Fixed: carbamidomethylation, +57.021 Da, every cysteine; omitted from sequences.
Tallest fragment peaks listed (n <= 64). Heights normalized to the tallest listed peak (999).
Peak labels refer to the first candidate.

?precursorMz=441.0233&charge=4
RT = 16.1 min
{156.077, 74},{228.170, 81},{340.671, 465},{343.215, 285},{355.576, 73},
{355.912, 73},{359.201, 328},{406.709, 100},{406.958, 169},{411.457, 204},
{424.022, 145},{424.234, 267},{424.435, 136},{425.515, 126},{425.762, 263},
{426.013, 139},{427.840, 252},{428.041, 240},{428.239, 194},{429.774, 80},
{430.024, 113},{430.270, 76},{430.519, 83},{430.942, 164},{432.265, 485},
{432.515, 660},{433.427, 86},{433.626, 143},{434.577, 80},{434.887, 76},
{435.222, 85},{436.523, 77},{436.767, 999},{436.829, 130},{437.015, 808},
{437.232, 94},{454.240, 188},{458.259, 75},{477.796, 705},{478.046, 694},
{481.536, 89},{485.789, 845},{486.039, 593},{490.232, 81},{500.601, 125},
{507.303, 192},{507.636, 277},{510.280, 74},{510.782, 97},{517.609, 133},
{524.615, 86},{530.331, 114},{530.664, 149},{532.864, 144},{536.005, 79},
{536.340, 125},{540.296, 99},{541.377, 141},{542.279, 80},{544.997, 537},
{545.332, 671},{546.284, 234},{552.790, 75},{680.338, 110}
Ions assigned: 436.767 (precursor-NH3⁴⁺), 437.015 (precursor-NH3⁴⁺ 13C), 545.332 (y15³⁺ 13C), 544.997 (y15³⁺), 340.671 (y6²⁺), 507.636 (y14³⁺ 13C), 507.303 (y14³⁺), 454.240 (y4), 532.864 (b10-NH3²⁺), 541.377 (b10²⁺), 536.340 (b15³⁺ 13C), 680.338 (y6), 540.296 (y10²⁺), 228.170 (b6³⁺), 536.005 (b15³⁺), 436.523 (precursor-H2O⁴⁺), 156.077 (y1)
Potential peptides:
- KILKAKGKITPEINAH | weak
Observed mass: 1760.064 Da

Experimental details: The sample originates from Chlamydomonas reinhardtii. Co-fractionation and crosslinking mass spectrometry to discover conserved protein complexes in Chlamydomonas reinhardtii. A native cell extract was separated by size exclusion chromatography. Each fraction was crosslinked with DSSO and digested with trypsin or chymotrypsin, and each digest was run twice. Native lysate fractionated on BioSep SEC-s-4000; fractions crosslinked with 0.5 mM DSSO for 1 h, ultrafiltered, reduced/alkylated, digested with trypsin or chymotrypsin, C18 desalted; Orbitrap Fusion Lumos, 135 min data-dependent MS2 (CID) and MS3 (HCD) crosslink method. Recorded for this sample: run type: fraction series; strain: UTEX 90; material: whole-cell native extract; treatment: DSSO crosslinking (0.5 mM, 1 hour); extract: size exclusion chromatography fraction of native extract; fraction: SEC fraction 19. Proteins were proteolysed with chymotrypsin. The mass spectrometer used was Orbitrap Fusion Lumos, with CID as the fragmentation method.